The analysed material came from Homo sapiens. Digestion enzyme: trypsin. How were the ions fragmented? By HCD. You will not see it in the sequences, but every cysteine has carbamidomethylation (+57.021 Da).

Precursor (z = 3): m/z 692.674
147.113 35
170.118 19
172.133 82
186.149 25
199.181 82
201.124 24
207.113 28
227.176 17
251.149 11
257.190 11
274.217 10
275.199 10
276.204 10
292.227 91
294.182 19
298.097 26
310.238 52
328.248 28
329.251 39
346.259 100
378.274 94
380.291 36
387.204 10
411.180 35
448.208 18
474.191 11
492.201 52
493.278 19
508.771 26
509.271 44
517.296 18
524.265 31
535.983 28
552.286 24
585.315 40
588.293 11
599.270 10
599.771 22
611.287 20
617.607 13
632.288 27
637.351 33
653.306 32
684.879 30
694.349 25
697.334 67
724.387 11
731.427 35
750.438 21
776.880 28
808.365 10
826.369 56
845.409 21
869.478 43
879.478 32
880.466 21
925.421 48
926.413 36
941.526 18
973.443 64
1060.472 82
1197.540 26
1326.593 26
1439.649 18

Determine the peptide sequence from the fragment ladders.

The precursor m/z of 692.674 at charge 3+ translates to a neutral mass of 2075.000 Da.

From the C-terminus, the y series, with water plus one proton (19.018) as its origin:
y1 147.113: +128.095 = K
y2 294.182: +147.069 = F
y(n) 509.271: +215.089 = a gap that fits N + T, or Q + S (order open)
y(n) 697.334: +188.063 = a gap that fits G + M, or S + T (order open)
y(n) 826.369: +129.035 = E
y(n) 973.443: +147.074 = F
y(n) 1060.472: +87.029 = S
y(n) 1197.540: +137.068 = H
y(n) 1326.593: +129.053 = E
Last y ion to MH+: 749.41 = a gap of unknown composition

Series: b; read from: N-terminus; start: a proton (1.007):
b2 227.176: +226.169 = maybe L/I + L/I
b3 387.204: +160.028 = C(+57.02)
b4 524.265: +137.061 = H
b5 637.351: +113.086 = L/I
b6 750.438: +113.087 = L/I
b7 879.478: +129.040 = E

From these steps alone: (226.169 Da)CHLLEHSFE(188.063 Da)(215.089 Da)FK. L stands for leucine or isoleucine, which have the same mass.

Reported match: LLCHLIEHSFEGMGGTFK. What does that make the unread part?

226.169 = LL (calculated 226.168)
188.063 = GM (calculated 188.062)
215.089 = GGT (calculated 215.091)
Total: 2074.997 Da calculated, 2075.000 Da from the precursor.

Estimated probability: 0.99
Assignments: 147.113 (y1); 199.181 (a2); 227.176 (b2); 294.182 (y2); 387.204 (b3); 411.180 (internal-LCH); 493.278 (internal-HLIE); 508.771 (b8++); 509.271 (y5); 524.265 (b4); 552.286 (b9++); 599.270 (y11++); 637.351 (b5); 697.334 (y7); 750.438 (b6); 776.880 (y14++); 808.365 (y8-H2O); 826.369 (y8); 845.409 (y15++); 879.478 (b7); 925.421 (y16++); 973.443 (y9); 1060.472 (y10); 1197.540 (y11); 1326.593 (y12); 1439.649 (y13)